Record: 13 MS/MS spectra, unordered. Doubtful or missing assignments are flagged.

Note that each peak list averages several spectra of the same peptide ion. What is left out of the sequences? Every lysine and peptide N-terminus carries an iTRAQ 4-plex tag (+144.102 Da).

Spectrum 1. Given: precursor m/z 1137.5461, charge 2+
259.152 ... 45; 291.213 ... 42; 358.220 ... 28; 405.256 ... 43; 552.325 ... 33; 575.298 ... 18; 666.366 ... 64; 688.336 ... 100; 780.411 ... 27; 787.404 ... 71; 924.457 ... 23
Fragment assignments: y1 291.21 | y2 405.26 | y3 552.33 | y4 666.37 | y5 780.41 | b1 259.15 | b2 358.22 | b5 688.34 | b6 787.40 | b7 924.46
First choice: NVTDNVHNNNNNNNFNK
Assignment confidence: near certain
Chemical formula: C87[13C]6H144N32[15N]2O33 | Cleavages seen: 10 of 16

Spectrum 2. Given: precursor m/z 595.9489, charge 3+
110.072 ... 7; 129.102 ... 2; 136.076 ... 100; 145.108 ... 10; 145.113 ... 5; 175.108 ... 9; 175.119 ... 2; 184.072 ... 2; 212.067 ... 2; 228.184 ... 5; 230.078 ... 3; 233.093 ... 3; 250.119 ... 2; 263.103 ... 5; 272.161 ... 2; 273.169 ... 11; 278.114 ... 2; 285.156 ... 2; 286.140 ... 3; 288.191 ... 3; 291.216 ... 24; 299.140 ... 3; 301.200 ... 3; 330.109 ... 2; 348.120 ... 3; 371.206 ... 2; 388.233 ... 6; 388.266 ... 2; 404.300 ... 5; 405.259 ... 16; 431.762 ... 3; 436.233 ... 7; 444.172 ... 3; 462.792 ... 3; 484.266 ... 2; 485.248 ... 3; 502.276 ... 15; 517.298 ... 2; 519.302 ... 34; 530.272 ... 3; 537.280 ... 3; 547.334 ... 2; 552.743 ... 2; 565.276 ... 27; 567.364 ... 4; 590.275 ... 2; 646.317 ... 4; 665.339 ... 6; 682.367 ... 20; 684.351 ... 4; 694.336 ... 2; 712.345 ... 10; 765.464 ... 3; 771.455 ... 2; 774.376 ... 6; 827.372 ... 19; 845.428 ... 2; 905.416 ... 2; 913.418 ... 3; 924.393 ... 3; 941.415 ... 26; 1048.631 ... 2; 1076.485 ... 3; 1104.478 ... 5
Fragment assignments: y1 291.22 | y2 405.26 | y3 519.30 | y4 682.37 | y5 845.43 | b1 273.17 | b2 436.23 | b3 565.28 | b4 712.35 | b5 827.37 | b6 941.42 | b7 1104.48 | y2-NH3 388.23 | y3-NH3 502.28 | y4-NH3 665.34 | b4-H2O 694.34 | b6-NH3 924.39 | a3 537.28 | a4 684.35 | a6 913.42 | a7 1076.49 | p-NH3 3+ 590.28 | internal DN 230.08 | internal NY-CO 250.12 | internal FD 263.10 | internal NY 278.11 | immonium Y 136.08 | cleaved tag 145.11
First choice: QYEFDNYYNNK
Assignment confidence: near certain
Chemical formula: C76[13C]6H112N18[15N]2O25 | Cleavages seen: 10 of 10

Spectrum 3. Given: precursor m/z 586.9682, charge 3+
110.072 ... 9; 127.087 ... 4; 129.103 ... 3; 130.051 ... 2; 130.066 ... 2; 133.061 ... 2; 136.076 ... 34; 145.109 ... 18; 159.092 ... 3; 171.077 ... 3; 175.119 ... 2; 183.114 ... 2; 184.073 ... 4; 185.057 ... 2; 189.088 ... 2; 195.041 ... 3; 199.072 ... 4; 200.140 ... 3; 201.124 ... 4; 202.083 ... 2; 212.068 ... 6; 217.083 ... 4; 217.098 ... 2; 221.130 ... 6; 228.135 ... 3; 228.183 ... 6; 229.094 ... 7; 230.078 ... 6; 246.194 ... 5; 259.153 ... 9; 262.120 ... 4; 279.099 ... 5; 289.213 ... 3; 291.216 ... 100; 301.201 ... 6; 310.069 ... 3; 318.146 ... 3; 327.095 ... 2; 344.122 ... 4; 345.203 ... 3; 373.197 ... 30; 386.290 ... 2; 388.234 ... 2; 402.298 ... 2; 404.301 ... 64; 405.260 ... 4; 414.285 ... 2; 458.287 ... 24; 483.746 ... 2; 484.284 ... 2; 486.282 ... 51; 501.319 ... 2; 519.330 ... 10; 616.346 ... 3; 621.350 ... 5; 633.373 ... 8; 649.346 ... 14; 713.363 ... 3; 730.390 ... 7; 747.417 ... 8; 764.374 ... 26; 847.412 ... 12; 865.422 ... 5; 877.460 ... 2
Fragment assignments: y1 291.22 | y2 404.30 | y3 519.33 | y4 633.37 | y5 747.42 | b1 259.15 | b2 373.20 | b3 486.28 | b4 649.35 | b5 764.37 | b6 865.42 | y2-H2O 386.29 | y3-H2O 501.32 | y4-NH3 616.35 | y5-NH3 730.39 | y6-NH3 877.46 | b6-H2O 847.41 | a2 345.20 | a3 458.29 | a4 621.35 | internal DT-CO 189.09 | internal DT-H2O 199.07 | internal NL-CO 200.14 | internal ND-CO 202.08 | internal DT 217.08 | internal NL 228.14 | internal NN 229.09 | internal ND 230.08 | internal FN 262.12 | internal YD 279.10 | internal NND 344.12 | immonium Y 136.08 | cleaved tag 145.11
First choice: NNLYDTFNNDIK
Assignment confidence: near certain
Chemical formula: C72[13C]6H119N19[15N]2O25 | Cleavages seen: 11 of 11

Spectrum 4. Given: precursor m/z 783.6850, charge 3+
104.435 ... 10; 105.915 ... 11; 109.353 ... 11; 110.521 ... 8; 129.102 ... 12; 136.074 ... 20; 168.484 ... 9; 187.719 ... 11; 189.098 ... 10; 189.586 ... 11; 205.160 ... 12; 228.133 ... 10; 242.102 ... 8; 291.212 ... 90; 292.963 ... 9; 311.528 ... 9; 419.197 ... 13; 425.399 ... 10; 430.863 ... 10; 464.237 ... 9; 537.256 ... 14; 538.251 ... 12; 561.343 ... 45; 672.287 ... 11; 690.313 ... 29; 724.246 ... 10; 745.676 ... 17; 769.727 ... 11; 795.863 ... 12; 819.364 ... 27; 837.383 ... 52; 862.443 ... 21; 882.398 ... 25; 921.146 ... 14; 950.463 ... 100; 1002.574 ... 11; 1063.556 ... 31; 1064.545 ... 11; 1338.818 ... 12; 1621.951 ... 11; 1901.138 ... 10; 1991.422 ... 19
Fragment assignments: y1 291.21 | y4 561.34 | b5 690.31 | b6 837.38 | b7 950.46 | b8 1063.56 | b6-H2O 819.36 | internal LN 228.13 | immonium Y 136.07 | b8 M+1 1064.55
First choice: TENNSFLLNNS[+79.9663]S[+79.9663]YGNVK
Assignment confidence: toss-up
Competing matches: TENNSFLLNNS[+79.9663]SY[+79.9663]GNVK, long shot; TENNSFLLNNSS[+79.9663]Y[+79.9663]GNVK, long shot
Same sequence; the site is what is uncertain.

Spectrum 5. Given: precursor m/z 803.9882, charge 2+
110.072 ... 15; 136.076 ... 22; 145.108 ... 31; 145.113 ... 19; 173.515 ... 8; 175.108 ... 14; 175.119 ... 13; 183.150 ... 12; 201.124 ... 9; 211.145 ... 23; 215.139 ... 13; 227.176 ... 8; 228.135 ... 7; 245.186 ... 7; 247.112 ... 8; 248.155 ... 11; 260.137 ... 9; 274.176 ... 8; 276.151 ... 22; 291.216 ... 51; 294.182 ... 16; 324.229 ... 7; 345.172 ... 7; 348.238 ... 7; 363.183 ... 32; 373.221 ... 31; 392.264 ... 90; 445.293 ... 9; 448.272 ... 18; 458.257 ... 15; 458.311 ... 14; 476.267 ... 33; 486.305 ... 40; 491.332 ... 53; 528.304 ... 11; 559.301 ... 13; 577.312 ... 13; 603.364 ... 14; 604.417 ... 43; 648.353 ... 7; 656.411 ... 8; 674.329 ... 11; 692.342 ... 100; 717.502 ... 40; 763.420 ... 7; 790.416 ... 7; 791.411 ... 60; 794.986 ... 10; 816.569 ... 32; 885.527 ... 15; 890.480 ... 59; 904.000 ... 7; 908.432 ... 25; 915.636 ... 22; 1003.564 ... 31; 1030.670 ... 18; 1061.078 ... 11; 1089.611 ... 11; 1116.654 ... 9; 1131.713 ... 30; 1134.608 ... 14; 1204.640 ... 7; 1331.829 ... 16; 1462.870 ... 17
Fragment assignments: y1 291.22 | y2 392.26 | y3 491.33 | y4 604.42 | y5 717.50 | y6 816.57 | y7 915.64 | y8 1030.67 | y9 1131.71 | y11 1331.83 | b1 276.15 | b2 363.18 | b3 476.27 | b4 577.31 | b5 692.34 | b6 791.41 | b7 890.48 | b8 1003.56 | b9 1116.65 | b2-H2O 345.17 | b3-H2O 458.26 | b4-H2O 559.30 | b5-H2O 674.33 | a1 248.16 | a3 448.27 | a6 763.42 | p-H2O 2+ 794.99 | internal SI 201.12 | internal IT 215.14 | internal LL 227.18 | cleaved tag 145.11
First choice: MSITDVVLLVTK
Assignment confidence: near certain
Chemical formula: C67[13C]6H131N15[15N]2O20S | Cleavages seen: 11 of 11

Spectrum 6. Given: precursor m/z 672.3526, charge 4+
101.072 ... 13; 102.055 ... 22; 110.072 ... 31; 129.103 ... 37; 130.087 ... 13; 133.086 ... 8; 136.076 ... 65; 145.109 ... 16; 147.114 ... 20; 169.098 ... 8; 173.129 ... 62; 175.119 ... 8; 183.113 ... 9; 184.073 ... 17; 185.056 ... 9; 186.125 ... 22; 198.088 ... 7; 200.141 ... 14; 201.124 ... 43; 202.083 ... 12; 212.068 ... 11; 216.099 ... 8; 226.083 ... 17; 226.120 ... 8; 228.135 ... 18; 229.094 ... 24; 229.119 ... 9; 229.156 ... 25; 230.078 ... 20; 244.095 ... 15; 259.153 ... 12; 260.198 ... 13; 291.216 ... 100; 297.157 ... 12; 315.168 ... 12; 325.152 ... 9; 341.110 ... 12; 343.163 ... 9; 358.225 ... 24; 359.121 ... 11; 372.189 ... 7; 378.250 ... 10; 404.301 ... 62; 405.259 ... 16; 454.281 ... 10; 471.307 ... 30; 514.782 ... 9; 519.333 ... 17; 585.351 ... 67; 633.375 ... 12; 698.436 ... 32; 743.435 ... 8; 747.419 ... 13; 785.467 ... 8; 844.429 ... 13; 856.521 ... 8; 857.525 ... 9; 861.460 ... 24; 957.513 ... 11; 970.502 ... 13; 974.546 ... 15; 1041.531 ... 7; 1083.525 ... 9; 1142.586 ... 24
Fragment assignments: y1 291.22 | y2 404.30 | y3 519.33 | y4 633.38 | y5 747.42 | y6 861.46 | y7 974.55 | b1 259.15 | b2 358.23 | b3 471.31 | b4 585.35 | b5 698.44 | b6 785.47 | b9 1142.59 | y6-NH3 844.43 | y7-NH3 957.51 | b3-NH3 454.28 | internal NIS-H2O 297.16 | internal NIS 315.17 | internal ENV-H2O 325.15 | internal END-H2O 341.11 | internal ENV 343.16 | internal END 359.12 | immonium E 102.06 | cleaved tag 145.11
First choice: NVINISNENVENDILNNNDLK
Assignment confidence: near certain
Chemical formula: C107[13C]6H188N32[15N]2O41 | Cleavages seen: 14 of 20

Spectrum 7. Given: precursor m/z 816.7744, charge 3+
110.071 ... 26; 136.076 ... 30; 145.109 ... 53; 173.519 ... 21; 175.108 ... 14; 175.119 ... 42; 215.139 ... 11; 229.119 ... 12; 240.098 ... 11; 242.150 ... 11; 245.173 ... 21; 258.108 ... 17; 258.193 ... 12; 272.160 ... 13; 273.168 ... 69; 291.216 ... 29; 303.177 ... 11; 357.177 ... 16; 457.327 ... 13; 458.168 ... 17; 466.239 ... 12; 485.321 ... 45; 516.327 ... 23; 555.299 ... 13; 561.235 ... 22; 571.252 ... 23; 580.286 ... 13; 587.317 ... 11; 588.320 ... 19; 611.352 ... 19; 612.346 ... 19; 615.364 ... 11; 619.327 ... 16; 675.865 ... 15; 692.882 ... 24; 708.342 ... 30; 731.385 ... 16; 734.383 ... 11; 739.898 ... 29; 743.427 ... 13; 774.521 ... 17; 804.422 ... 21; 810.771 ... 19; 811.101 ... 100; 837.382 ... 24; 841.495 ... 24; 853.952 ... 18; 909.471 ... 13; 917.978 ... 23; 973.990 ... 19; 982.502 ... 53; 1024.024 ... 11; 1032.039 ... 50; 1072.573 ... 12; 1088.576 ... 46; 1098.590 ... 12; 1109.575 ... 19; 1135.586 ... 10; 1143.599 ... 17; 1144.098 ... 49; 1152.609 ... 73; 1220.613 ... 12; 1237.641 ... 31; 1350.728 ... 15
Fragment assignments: y1 175.12 | y2 303.18 | y3 466.24 | y4 580.29 | y5 708.34 | y6 837.38 | y7 1109.58 | y7 2+ 555.30 | y8 1237.64 | y8 2+ 619.33 | y9 1350.73 | y9 2+ 675.87 | y10 2+ 739.90 | y11 2+ 804.42 | y12 2+ 853.95 | y13 2+ 917.98 | y14 2+ 982.50 | y15 2+ 1032.04 | y16 2+ 1088.58 | b1 273.17 | b3 485.32 | b6 841.50 | b8 1098.59 | y8-NH3 1220.61 | y10-NH3 2+ 731.39 | y13-NH3 2+ 909.47 | y14-NH3 2+ 973.99 | a1 245.17 | a3 457.33 | p-H2O 3+ 810.77 | p-NH3 3+ 811.10 | internal VE 229.12 | internal EQ-H2O 240.10 | internal QI 242.15 | internal EQ 258.11 | internal VEQ 357.18 | immonium Y 136.08 | cleaved tag 145.11
First choice: QLVEQVEQIQKEQNYQR
Assignment confidence: near certain
Chemical formula: C100[13C]6H174N30[15N]2O34 | Cleavages seen: 16 of 16

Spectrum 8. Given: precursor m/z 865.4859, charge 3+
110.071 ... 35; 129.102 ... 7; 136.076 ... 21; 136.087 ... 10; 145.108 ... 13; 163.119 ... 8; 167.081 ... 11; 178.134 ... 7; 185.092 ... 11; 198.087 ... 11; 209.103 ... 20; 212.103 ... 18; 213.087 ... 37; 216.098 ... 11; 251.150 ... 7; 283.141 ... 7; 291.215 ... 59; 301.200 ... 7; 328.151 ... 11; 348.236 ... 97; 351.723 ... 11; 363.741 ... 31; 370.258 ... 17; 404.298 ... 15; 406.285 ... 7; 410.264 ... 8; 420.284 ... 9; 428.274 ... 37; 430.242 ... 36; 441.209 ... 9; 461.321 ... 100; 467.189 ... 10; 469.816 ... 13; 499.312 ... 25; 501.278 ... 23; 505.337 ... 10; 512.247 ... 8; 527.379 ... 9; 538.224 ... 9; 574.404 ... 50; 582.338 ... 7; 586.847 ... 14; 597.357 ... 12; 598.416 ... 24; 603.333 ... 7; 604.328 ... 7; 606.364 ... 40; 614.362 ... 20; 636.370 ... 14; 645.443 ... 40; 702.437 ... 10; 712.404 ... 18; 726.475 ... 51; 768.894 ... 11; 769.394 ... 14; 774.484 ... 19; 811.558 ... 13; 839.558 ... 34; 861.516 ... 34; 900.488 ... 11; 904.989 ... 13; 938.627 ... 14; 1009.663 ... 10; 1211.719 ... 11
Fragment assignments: y1 291.22 | y2 348.24 | y3 461.32 | y4 574.40 | y5 645.44 | y6 774.48 | y7 861.52 | b3 527.38 | b4 598.42 | b5 726.48 | b5 2+ 363.74 | b6 839.56 | b6 2+ 420.28 | b7 938.63 | b7 2+ 469.82 | b8 1009.66 | b8 2+ 505.34 | b10 1211.72 | b10 2+ 606.36 | b12 2+ 712.40 | b10-H2O 2+ 597.36 | a6 811.56 | internal DP-CO 185.09 | internal DP 213.09 | immonium Y 136.08 | cleaved tag 145.11
First choice: RLIAQIVASDPDFYSEAILGK
Assignment confidence: near certain
Chemical formula: C113[13C]6H192N28[15N]2O34 | Cleavages seen: 15 of 20

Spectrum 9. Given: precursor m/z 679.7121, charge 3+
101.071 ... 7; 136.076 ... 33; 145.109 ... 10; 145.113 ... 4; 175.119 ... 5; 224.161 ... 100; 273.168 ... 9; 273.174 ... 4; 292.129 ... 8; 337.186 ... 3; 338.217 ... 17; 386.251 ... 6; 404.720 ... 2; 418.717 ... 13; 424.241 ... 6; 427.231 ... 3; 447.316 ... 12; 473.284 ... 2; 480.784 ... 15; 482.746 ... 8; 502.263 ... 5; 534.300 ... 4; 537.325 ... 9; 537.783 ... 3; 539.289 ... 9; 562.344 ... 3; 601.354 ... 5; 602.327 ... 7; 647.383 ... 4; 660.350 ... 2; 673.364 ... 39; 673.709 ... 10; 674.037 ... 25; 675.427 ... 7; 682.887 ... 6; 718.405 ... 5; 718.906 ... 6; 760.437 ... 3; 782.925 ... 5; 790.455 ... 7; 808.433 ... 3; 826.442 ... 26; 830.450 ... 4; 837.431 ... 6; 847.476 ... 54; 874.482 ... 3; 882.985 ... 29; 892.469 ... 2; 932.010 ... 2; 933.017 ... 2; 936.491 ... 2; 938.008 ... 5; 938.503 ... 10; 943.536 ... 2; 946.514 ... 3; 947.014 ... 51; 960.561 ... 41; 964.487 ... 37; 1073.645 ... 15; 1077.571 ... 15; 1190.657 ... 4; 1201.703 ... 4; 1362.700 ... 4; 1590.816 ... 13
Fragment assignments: y1 175.12 | y2 447.32 | y2 2+ 224.16 | y3 562.34 | y4 675.43 | y4 2+ 338.22 | y5 790.46 | y6 847.48 | y6 2+ 424.24 | y7 960.56 | y7 2+ 480.78 | y8 1073.65 | y8 2+ 537.33 | y9 1201.70 | y9 2+ 601.35 | y10 2+ 682.89 | y11 2+ 718.41 | y12 2+ 782.93 | y13 2+ 826.44 | y14 2+ 882.99 | b1 273.17 | b2 386.25 | b3 473.28 | b4 602.33 | b5 673.36 | b7 964.49 | b8 1077.57 | b9 1190.66 | b11 1362.70 | b13 1590.82 | b14 2+ 932.01 | y6-NH3 830.45 | y7-NH3 943.54 | a7 936.49 | p-H2O 3+ 673.71 | p-NH3 3+ 674.04 | internal YQ 292.13 | immonium Q 101.07 | immonium Y 136.08 | cleaved tag 145.11 | y11 2+ M+1 718.91
First choice: QISEAYQILGDIDKR
Assignment confidence: near certain
Chemical formula: C84[13C]6H149N23[15N]2O28 | Cleavages seen: 14 of 14

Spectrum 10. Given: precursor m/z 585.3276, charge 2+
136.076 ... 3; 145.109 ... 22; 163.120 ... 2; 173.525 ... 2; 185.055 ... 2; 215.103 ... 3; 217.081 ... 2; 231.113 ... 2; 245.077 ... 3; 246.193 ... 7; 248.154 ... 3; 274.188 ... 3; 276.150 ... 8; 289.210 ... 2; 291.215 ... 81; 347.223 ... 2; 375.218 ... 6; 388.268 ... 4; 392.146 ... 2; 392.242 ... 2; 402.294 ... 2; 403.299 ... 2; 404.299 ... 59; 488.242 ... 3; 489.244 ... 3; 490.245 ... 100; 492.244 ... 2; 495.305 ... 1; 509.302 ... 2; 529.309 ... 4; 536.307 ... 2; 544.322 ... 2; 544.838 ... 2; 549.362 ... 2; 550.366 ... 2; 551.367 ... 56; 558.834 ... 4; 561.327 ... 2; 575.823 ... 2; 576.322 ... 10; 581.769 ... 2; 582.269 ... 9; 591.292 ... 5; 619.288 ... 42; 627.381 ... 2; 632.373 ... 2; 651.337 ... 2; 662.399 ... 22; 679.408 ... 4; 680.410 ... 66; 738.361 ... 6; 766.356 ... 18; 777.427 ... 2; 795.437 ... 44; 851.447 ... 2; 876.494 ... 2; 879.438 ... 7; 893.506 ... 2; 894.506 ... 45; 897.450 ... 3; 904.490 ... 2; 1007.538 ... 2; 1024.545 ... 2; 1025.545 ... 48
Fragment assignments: y1 291.22 | y2 404.30 | y3 551.37 | y4 680.41 | y5 795.44 | y6 894.51 | b1 276.15 | b2 375.22 | b3 490.25 | b4 619.29 | b5 766.36 | b6 879.44 | y1-NH3 274.19 | y4-H2O 662.40 | y5-H2O 777.43 | y6-H2O 876.49 | a1 248.15 | a2 347.22 | a4 591.29 | a5 738.36 | a6 851.45 | p-H2O 2+ 576.32 | internal VD 215.10 | internal DE-CO 217.08 | internal DE 245.08 | internal DEF 392.15 | cleaved tag 145.11
First choice: MVDEFLK
Assignment confidence: near certain
Chemical formula: C48[13C]6H88N10[15N]2O14S | Cleavages seen: 6 of 6

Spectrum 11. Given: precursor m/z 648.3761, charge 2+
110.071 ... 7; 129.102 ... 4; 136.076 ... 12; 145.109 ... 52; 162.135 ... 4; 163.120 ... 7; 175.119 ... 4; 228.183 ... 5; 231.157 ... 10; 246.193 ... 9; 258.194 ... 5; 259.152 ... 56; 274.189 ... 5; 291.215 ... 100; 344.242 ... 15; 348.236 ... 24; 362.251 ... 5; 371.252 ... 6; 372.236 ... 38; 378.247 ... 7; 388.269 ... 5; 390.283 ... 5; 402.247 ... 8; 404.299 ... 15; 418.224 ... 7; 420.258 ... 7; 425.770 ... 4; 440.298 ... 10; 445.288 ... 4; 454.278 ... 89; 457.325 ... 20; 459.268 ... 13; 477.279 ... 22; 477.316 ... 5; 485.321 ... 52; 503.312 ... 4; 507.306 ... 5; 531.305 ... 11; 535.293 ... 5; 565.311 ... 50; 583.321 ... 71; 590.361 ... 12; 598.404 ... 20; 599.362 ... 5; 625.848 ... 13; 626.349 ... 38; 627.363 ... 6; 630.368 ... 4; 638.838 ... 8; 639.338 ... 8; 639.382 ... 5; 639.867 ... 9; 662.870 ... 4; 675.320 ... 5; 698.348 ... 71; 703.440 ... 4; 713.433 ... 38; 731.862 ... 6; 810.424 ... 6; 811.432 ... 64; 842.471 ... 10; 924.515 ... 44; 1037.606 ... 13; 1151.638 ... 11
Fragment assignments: y1 291.22 | y2 454.28 | y3 583.32 | y4 698.35 | y5 811.43 | y6 924.52 | y7 1037.61 | b1 259.15 | b2 372.24 | b3 485.32 | b4 598.40 | b5 713.43 | b6 842.47 | y1-NH3 274.19 | y3-H2O 565.31 | a1 231.16 | a2 344.24 | a3 457.33 | p-NH3 2+ 639.87 | immonium Y 136.08 | cleaved tag 145.11
First choice: NILLDEYK
Assignment confidence: near certain
Chemical formula: C54[13C]6H98N12[15N]2O17 | Cleavages seen: 7 of 7

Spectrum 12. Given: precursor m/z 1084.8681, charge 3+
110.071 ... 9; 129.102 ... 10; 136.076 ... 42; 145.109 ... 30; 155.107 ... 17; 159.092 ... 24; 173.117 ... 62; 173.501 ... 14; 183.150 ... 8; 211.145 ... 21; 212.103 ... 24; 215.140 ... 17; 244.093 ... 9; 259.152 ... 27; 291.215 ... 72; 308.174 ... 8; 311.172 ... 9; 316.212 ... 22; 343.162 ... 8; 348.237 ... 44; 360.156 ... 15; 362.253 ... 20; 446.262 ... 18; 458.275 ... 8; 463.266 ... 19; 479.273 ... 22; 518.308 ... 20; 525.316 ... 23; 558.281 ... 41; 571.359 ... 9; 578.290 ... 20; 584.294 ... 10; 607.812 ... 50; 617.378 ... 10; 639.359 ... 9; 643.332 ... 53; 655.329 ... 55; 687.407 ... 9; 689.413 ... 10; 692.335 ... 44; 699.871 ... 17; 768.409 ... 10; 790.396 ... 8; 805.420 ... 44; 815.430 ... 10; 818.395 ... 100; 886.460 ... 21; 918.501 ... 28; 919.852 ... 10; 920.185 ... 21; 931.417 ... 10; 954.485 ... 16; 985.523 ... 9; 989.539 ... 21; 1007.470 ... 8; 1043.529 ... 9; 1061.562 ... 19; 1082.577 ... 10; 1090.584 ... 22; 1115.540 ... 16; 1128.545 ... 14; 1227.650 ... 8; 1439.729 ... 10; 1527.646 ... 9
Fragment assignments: y1 291.22 | y2 348.24 | y3 463.27 | y4 578.29 | y5 692.34 | y6 805.42 | y7 918.50 | y8 989.54 | y9 1090.58 | b1 259.15 | b4 584.29 | b5 655.33 | b6 818.40 | b9 1128.55 | a6 790.40 | internal PN 212.10 | internal LT 215.14 | internal PNV 311.17 | internal NLD 343.16 | immonium Y 136.08 | cleaved tag 145.11
First choice: NPNNAYPNVYNLDDATELTALLNDDGK
Assignment confidence: near certain
Chemical formula: C135[13C]6H218N36[15N]2O50 | Cleavages seen: 14 of 26

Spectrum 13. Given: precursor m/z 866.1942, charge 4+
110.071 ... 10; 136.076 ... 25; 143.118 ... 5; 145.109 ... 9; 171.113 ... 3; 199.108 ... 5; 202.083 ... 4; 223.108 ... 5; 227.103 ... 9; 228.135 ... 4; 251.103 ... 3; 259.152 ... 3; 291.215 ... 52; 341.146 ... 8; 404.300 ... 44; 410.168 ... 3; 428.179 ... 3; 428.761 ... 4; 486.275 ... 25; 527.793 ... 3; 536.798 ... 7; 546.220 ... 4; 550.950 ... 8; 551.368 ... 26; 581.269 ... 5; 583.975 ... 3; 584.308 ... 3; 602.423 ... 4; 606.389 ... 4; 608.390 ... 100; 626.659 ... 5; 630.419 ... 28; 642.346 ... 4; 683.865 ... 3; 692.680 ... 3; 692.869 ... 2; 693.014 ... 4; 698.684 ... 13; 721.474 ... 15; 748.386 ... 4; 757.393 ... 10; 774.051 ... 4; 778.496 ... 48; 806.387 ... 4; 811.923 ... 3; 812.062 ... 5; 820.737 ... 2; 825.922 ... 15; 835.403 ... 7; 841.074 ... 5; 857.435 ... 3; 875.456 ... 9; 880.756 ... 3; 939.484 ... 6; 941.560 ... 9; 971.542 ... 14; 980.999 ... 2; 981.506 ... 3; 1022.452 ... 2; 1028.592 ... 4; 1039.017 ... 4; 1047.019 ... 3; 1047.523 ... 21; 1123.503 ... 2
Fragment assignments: y1 291.22 | y2 404.30 | y3 551.37 | y4 608.39 | y5 721.47 | y6 778.50 | y7 941.56 | y8 1028.59 | b1 259.15 | b3 630.42 | b5 2+ 428.76 | b6 971.54 | b6 2+ 486.28 | b7 2+ 536.80 | b9 2+ 642.35 | b10 2+ 692.87 | b11 2+ 757.39 | b12 2+ 825.92 | b12 3+ 550.95 | b13 2+ 875.46 | b13 3+ 583.98 | b14 2+ 939.48 | b14 3+ 626.66 | b16 2+ 1047.52 | b16 3+ 698.68 | b18 3+ 774.05 | b19 3+ 812.06 | b20 3+ 841.07 | b7-H2O 2+ 527.79 | b10-H2O 2+ 683.87 | b11-H2O 2+ 748.39 | b15-H2O 2+ 981.00 | b16-NH3 2+ 1039.02 | a3 602.42 | internal GL-CO 143.12 | internal GL 171.11 | internal TP 199.11 | internal NS 202.08 | internal SY-CO 223.11 | internal PE 227.10 | internal VQ 228.14 | internal SY 251.10 | internal PEN 341.15 | internal DTPN 428.18 | immonium H 110.07 | immonium Y 136.08 | cleaved tag 145.11 | b13 3+ M+1 584.31 | b15-H2O 2+ M+1 981.51
First choice: NVKPEDTPNTEHVQTDPENSYGLGFIK
Assignment confidence: near certain
Chemical formula: C144[13C]9H237N38[15N]3O50 | Cleavages seen: 21 of 26

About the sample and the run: Sample source (organism): Plasmodium falciparum. MS2 fragmentation method: HCD.